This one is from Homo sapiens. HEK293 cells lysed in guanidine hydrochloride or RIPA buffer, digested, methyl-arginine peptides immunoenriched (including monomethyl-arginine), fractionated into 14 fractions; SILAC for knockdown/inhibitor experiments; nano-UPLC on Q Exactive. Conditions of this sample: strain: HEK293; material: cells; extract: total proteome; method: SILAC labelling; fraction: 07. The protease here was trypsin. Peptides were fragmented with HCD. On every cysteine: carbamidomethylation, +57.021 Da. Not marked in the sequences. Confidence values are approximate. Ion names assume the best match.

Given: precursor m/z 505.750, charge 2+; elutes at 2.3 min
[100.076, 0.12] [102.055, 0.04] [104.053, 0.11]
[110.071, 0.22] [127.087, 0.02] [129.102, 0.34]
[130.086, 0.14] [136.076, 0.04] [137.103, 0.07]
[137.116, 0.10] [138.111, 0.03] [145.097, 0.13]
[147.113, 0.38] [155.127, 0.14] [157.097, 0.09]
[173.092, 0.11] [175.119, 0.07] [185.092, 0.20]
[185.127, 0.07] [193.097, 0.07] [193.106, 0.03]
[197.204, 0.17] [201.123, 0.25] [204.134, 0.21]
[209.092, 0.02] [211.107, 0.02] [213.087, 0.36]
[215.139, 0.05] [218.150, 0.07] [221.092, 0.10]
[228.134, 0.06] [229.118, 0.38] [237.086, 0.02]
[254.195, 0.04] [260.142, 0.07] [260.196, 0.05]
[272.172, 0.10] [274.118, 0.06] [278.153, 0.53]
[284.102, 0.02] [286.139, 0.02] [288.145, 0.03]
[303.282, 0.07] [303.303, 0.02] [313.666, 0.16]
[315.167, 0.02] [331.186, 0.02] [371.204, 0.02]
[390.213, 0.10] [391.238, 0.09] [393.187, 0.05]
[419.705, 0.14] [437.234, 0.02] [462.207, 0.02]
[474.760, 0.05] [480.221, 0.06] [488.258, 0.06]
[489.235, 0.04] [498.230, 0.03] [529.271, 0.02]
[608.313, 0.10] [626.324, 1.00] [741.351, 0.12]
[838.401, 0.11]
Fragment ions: y1+ +K 147.113, y3+ +HS 371.204, y5+ +GT 529.271, y6+ +P 626.324, y6++ 313.666, y7+ +D 741.351, y8+ +P 838.401, y8++ 419.705, b2+ +AT 173.092, y1-H2O+ 129.102, y1-NH3+ 130.086, y6-H2O+ 608.313, a2+ 145.097, internal PGTH 393.187, internal PGTHS 480.221, H immonium 110.071
Possible identities: {"ATPDPGTHSK": 0.99}
Calculated mass: 1009.4829 Da | Explained intensity: 42% | Order not shown by the fragments: A1-T2, G6-T7, H8-S9